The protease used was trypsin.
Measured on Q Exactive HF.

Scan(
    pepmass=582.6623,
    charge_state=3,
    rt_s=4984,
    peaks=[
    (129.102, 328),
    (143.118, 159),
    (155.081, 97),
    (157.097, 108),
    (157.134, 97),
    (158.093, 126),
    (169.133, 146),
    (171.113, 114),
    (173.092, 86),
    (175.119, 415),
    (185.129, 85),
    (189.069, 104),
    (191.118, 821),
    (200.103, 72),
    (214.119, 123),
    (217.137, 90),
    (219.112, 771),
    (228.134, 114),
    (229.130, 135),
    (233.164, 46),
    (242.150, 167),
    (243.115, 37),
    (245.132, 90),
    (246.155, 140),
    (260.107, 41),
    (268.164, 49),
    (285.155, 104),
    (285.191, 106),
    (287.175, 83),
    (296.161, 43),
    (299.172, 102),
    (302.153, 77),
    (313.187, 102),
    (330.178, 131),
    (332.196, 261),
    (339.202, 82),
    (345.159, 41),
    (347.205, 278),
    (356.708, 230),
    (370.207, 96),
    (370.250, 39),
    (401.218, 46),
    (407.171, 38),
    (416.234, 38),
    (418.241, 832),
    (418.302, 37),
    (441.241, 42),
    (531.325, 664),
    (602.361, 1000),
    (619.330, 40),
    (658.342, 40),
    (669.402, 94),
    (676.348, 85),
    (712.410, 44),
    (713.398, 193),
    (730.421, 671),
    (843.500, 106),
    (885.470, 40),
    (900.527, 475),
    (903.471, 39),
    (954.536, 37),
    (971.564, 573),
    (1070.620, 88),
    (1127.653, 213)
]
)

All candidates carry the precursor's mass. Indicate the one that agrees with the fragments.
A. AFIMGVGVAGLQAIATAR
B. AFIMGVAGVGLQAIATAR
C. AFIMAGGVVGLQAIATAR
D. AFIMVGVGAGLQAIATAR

Candidate A. Series b and y, matched ions: 17 for A, 14 for B, 12 for C and 15 for D.

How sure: firm
Fragment ions: 175.12 -> y1, 246.16 -> y2, 347.21 -> y3, 418.24 -> y4, 531.33 -> y5, 602.36 -> y6, 730.42 -> y7, 843.50 -> y8, 900.53 -> y9, 971.56 -> y10, 1070.62 -> y11, 1127.65 -> y12, 219.11 -> b2, 332.20 -> b3, 619.33 -> b6, 676.35 -> b7, 903.47 -> b10, 158.09 -> y1-NH3, 229.13 -> y2-NH3, 330.18 -> y3-NH3, 401.22 -> y4-NH3, 712.41 -> y7-H2O, 713.40 -> y7-NH3, 356.71 -> y7-H2O²⁺, 954.54 -> y10-NH3, 658.34 -> b7-H2O, 885.47 -> b10-H2O, 191.12 -> a2, 129.10 -> internal-GV-CO, 143.12 -> internal-VA-CO, 155.08 -> internal-AT-H2O, 157.10 -> internal-GV, 157.13 -> internal-AI-CO, 171.11 -> internal-VA, 173.09 -> internal-AT, 185.13 -> internal-AI, 189.07 -> internal-MG, 200.10 -> internal-QA, 214.12 -> internal-GVG, 217.14 -> internal-IM-CO, 228.13 -> internal-GVA, 242.15 -> internal-LQ, 245.13 -> internal-IM, 285.16 -> internal-GVAG, 299.17 -> internal-GLQ, 302.15 -> internal-IMG, 313.19 -> internal-LQA, 345.16 -> internal-MGVG, 370.21 -> internal-AGLQ